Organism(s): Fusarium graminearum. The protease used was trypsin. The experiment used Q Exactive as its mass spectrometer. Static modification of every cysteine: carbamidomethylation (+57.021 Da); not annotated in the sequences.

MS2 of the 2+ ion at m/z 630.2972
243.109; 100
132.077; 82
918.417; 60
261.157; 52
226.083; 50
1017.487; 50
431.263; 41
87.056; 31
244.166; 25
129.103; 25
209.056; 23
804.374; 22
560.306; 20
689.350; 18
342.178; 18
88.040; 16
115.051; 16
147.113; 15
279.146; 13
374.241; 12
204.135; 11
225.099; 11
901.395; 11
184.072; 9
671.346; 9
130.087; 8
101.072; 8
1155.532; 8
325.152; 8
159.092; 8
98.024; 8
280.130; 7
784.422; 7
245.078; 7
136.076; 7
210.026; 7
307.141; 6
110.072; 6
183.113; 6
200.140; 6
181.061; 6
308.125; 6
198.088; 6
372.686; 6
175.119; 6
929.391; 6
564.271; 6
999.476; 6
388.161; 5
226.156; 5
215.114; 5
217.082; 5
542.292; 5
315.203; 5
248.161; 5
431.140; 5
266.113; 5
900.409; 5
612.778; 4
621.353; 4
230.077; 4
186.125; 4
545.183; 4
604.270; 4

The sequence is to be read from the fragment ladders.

The precursor at m/z 630.2972, charge 2+, has a neutral mass of 1258.580 Da.

The y-ion series, read from the C-terminus, with a start of 19.018 (water plus a proton):
y1 147.113: +128.095 = K
y2 204.135: +57.022 = G
y3 261.157: +57.022 = G
y4 374.241: +113.084 = L/I
y5 431.263: +57.022 = G
y6 560.306: +129.043 = E
y7 689.350: +129.044 = E
y8 804.374: +115.024 = D
y9 918.417: +114.043 = N
y10 1017.487: +99.070 = V
Intact peptide (MH+) less the final y ion: 242.10 = possibly N + Q

b ladder, read from the N-terminal end, beginning with a proton (1.007):
b2 243.109: +242.102 = possibly N + Q
b3 342.178: +99.069 = V

Partial sequence: <242.102>VNDEEGLGGK. L stands for leucine or isoleucine, which have the same mass.

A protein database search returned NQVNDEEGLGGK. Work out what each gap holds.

The gap of 242.102 is NQ, calculated 242.102.
Peptide mass: 1258.579 Da (calculated).

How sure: confident, 99%
Assigned peaks:
- y1+, 147.113
- y2+, 204.135
- y3+, 261.157
- y4+, 374.241
- y5+, 431.263
- y6+, 560.306
- y7+, 689.350
- y8+, 804.374
- y9+, 918.417
- y10+, 1017.487
- b2+, 243.109
- b3+, 342.178
- y1-H2O+, 129.103
- y1-NH3+, 130.087
- y2-H2O+, 186.125
- y6-H2O+, 542.292
- y9-H2O+, 900.409
- y9-NH3+, 901.395
- y10-H2O+, 999.476
- y11-H2O++, 564.271
- b2-H2O+, 225.099
- b2-NH3+, 226.083
- b3-NH3+, 325.152
- a1+, 87.056
- a2+, 215.114
- GG internal, 115.051
- DE-CO internal, 217.082
- ND internal, 230.077
- DE internal, 245.078
- DEEG internal, 431.140
- Imm-D, 88.040
- Imm-Q, 101.072